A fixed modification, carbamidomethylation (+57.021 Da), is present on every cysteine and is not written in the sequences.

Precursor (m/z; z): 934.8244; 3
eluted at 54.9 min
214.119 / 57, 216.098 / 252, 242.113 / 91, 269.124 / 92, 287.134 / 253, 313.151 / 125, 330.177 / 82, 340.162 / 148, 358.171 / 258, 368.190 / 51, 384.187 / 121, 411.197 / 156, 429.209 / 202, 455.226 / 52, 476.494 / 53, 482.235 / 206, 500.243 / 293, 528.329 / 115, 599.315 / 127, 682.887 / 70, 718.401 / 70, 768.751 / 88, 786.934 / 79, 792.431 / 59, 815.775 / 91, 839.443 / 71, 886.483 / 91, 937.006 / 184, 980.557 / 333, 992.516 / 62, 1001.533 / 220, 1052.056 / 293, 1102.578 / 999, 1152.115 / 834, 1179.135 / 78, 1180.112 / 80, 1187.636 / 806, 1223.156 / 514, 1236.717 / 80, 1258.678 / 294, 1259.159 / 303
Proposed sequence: SGAAAAAVTTETAQHAQGAKPQVQPQKR, probability 0.99
Mods: none | Elemental formula: C117H196N40O40 | Monoisotopic mass: 2801.4533 Da | Precursor error: -0.7 ppm | Share of listed intensity explained: 86% | Backbone bonds with an ion: 16 of 27 | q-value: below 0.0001 | Observed mass: 2801.451 Da | Order not fixed by the main ion series: S1-A3, A13-Q14, G18-K20, P21-Q24, P25-R28
Peak annotations: 528.329 [y(4)], 980.557 [y(8)], 1236.717 [y(11)], 682.887 [y(12)^2], 718.401 [y(13)^2], 786.934 [y(14)^2], 886.483 [y(16)^2], 937.006 [y(17)^2], 1001.533 [y(18)^2], 1052.056 [y(19)^2], 1102.578 [y(20)^2], 1152.115 [y(21)^2], 1187.636 [y(22)^2], 1223.156 [y(23)^2], 1258.678 [y(24)^2], 216.098 [b(3)], 287.134 [b(4)], 358.171 [b(5)], 429.209 [b(6)], 500.243 [b(7)], 599.315 [b(8)], 992.516 [y(18)-18^2], 1179.135 [y(22)-17^2], 269.124 [b(4)-18], 340.162 [b(5)-18], 411.197 [b(6)-18], 482.235 [b(7)-18], 330.177 [a(5)], 214.119 [int(AAA)]

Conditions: Organisms in this study: Homo sapiens and Mus musculus. Digested with trypsin. MS used: Q Exactive.